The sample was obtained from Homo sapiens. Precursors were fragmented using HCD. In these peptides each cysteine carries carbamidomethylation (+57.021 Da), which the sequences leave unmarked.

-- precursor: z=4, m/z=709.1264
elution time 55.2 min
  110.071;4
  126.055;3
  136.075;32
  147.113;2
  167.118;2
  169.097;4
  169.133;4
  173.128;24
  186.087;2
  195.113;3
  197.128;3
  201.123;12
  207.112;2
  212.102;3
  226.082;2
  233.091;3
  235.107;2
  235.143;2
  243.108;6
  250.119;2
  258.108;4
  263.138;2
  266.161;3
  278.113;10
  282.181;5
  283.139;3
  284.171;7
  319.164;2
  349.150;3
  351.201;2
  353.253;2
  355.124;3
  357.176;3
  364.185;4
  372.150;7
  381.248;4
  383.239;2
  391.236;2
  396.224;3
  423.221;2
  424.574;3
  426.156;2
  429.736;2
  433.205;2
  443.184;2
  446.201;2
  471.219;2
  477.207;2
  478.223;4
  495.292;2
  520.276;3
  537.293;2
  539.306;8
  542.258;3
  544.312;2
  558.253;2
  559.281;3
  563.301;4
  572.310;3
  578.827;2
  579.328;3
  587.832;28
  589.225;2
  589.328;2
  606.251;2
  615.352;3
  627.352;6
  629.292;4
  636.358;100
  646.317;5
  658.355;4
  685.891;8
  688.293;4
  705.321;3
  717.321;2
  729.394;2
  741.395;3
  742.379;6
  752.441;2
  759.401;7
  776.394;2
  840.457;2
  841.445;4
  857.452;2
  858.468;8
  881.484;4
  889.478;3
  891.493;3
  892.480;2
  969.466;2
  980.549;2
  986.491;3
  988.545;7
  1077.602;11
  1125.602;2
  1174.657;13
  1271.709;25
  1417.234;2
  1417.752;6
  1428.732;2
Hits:
1) SLYNPAIVYANQEVPPPVEQQLVHK: 99%
Modifications: none | Monoisotopic mass: 2832.4810 Da | Mass error: -1.6 ppm | Share of listed intensity explained: 81% | Protein match: Chondroitin sulfate N-acetylgalactosaminyltransferase 2 (CSGALNACT2, Q8N6G5) | Location: 397-421 | Neutral mass: 2832.476 Da | Residues the ladder does not order: S1-L2, P5-A6, Y9-E13, Q20-L22
Labelled peaks: immonium H (110.07), immonium Y (136.08), y1 (147.11), internal-PP-CO (167.12), internal-PA (169.10), internal-VP-CO (169.13), a2 (173.13), internal-AN (186.09), internal-PP (195.11), internal-VP (197.13), b2 (201.12), internal-YA-CO (207.11), internal-NP (212.10), internal-YA (235.11), internal-VY-CO (235.14), internal-NQ (243.11), internal-YN-CO (250.12), internal-QE (258.11), internal-VY (263.14), y2-H2O (266.16), internal-YN (278.11), internal-PAI (282.18), internal-NPA (283.14), y2 (284.17), internal-YAN (349.15), internal-QEV (357.18), b3 (364.19), internal-NQE (372.15), internal-PAIV (381.25), y3 (383.24), internal-VPPP (391.24), internal-NPAI (396.22), internal-EVPP (423.22), y11^3 (424.57), internal-ANQE (443.18), internal-YNPA (446.20), internal-NQEV (471.22), internal-YANQ (477.21), b4 (478.22), internal-PPPVE (520.28), y9^2 (539.31), internal-PAIVY (544.31), b5-NH3 (558.25), y10-H2O^2 (578.83), y10^2 (587.83), internal-PAIVYA (615.35), y11-H2O^2 (627.35), b6-NH3 (629.29), y11^2 (636.36), b6 (646.32), y12^2 (685.89), b7-H2O (741.40), b7-NH3 (742.38), y6 (752.44), b7 (759.40), b8-H2O (840.46), b8-NH3 (841.45), b8 (858.47), y7 (881.48), y8 (980.55), y9 (1077.60), y10 (1174.66), y11 (1271.71)